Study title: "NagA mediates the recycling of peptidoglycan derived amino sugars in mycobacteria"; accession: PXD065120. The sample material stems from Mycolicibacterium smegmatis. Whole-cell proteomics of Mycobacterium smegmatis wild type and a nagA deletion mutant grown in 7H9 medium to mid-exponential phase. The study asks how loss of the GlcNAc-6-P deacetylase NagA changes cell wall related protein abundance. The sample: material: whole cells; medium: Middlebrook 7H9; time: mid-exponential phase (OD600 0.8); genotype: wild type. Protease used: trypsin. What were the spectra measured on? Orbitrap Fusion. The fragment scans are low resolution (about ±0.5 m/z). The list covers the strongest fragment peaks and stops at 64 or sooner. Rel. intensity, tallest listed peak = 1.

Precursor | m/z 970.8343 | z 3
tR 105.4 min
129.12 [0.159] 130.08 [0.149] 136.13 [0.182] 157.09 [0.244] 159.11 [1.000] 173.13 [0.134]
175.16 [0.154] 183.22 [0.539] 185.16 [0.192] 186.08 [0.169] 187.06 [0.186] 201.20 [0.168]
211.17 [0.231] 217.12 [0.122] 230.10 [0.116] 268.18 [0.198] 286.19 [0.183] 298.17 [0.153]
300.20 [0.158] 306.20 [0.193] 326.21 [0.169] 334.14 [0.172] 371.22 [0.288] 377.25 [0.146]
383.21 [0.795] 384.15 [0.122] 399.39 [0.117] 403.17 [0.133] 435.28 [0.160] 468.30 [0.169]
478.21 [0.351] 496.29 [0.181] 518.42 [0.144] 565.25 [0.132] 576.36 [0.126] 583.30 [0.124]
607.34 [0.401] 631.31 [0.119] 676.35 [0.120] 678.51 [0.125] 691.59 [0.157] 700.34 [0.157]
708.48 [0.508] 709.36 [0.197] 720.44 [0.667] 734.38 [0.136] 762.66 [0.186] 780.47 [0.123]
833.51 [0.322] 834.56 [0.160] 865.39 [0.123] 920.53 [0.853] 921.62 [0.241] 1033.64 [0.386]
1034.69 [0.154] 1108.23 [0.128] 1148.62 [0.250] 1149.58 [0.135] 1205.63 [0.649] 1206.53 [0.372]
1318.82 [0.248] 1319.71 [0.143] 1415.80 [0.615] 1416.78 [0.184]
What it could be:
1. ALWFSEADKYNGLPLGDLSILETTTR (secure, 99%)
Calculated monoisotopic mass: 2909.4811 Da
Precursor mass error: -0.0 ppm
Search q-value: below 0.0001
Precursor neutral mass: 2909.481 Da
Order taken from the database: A1-L2, S5-E6, A7-L13
Ions assigned:
mz,ion
136.13,immonium Y
157.09,y1-H2O or a2
159.11,immonium W
175.16,y1
185.16,b2
371.22,b3
377.25,y3
478.21,y4
518.42,b4
607.34,y5
708.48,y13 2+
720.44,y6
734.38,b6
833.51,y7
834.56,y7 iso1
920.53,y8
921.62,y8 iso1
1033.64,y9
1034.69,y9 iso1
1148.62,y10
1149.58,y10 iso1
1205.63,y11
1206.53,y11 iso1
1318.82,y12
1319.71,y12 iso1
1415.80,y13
1416.78,y13 iso1